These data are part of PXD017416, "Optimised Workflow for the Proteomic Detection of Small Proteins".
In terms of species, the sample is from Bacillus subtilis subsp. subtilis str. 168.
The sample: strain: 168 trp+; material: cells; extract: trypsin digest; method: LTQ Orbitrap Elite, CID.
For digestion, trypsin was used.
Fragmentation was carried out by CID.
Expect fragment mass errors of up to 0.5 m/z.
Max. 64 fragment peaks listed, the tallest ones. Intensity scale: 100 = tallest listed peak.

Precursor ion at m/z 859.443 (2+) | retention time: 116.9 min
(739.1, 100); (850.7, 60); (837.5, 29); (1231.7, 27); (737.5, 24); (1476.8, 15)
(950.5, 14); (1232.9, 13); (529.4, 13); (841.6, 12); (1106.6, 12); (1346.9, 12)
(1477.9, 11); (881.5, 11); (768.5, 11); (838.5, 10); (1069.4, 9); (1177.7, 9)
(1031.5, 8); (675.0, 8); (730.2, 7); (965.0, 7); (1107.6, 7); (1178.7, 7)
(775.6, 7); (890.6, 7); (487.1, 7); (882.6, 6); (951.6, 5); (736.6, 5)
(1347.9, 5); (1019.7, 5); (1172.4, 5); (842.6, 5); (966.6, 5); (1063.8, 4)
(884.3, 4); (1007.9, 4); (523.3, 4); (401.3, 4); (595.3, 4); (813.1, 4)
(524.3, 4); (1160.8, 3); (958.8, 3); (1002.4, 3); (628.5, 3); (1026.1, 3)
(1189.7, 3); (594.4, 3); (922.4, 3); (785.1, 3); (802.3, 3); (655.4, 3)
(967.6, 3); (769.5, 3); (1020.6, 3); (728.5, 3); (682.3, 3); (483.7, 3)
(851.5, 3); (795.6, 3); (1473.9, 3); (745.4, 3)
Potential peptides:
  QLPSDASEDFVQILR (prob. 99%)
Modified residues: none | Explained intensity: 47% | Bonds covered: 10 of 14 | Protein's organism: Bacillus subtilis | Measured neutral mass: 1716.871 Da
Annotated peaks:
401.3 → y3
529.4 → y4
628.5 → y5
775.6 → y6
890.6 → y7
1019.7 → y8
1106.6 → y9
1177.7 → y10
1476.8 → y13
739.1 → y13++
795.6 → y14++
1189.7 → b11
523.3 → b5-H2O
594.4 → b6-H2O
595.3 → b6-NH3
850.7 → precursor-H2O++
1020.6 → y8 isotope
1107.6 → y9 isotope
1178.7 → y10 isotope
1477.9 → y13 isotope